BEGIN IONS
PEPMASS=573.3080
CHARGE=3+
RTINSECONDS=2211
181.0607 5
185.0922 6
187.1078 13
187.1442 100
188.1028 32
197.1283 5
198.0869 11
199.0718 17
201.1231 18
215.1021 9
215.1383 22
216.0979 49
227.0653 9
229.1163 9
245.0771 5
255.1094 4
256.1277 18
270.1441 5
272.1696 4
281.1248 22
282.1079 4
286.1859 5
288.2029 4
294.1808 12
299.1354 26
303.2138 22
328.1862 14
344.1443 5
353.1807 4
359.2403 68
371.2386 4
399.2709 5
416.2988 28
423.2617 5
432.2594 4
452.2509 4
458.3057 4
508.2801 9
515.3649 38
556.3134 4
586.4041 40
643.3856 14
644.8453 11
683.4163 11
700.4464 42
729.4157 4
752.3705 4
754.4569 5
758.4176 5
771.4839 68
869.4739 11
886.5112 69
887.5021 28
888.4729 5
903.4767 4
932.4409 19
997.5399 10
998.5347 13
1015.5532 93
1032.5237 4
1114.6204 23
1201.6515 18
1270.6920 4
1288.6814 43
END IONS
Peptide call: NTTISSVEDANAVIRK, almost certain, 99%
Monoisotopic mass: 1716.9006 Da | Error: +0.9 ppm | Bonds covered: 12 of 15 | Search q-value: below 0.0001 | Protein match: fructose-bisphosphatase (LMXM_04_1160, E9AK97) | Position in protein: 113-128 | Measured neutral mass: 1716.902 Da
Fragment annotation:
303.2138 y2
416.2988 y3
515.3649 y4
586.4041 y5
700.4464 y6
771.4839 y7
886.5112 y8
1015.5532 y9
508.2801 y9 2+
1114.6204 y10
1201.6515 y11
1288.6814 y12
644.8453 y12 2+
216.0979 b2
286.1859 y2-NH3
399.2709 y3-NH3
683.4163 y6-NH3
754.4569 y7-NH3
997.5399 y9-H2O
998.5347 y9-NH3
198.0869 b2-H2O
199.0718 b2-NH3
299.1354 b3-H2O
188.1028 a2
187.1078 internal SV
187.1442 internal TI-CO
197.1283 internal TI-H2O
201.1231 internal IS
215.1383 internal TI
227.0653 internal ED-H2O
229.1163 internal VE
245.0771 internal ED
344.1443 internal VED

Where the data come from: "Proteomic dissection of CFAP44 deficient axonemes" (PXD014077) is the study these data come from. The sample material stems from Leishmania mexicana MHOM/GT/2001/U1103. Sample conditions: strain: MHOM/GT/2001/U1103 Cas9 T7; material: flagellar skeletons (axonemes) of promastigotes; genotype: parental (Cas9 T7); extract: detergent- and salt-insoluble flagellar skeleton fraction. Proteins were subjected to digestion with trypsin. Instrument = Q Exactive; fragmentation = HCD.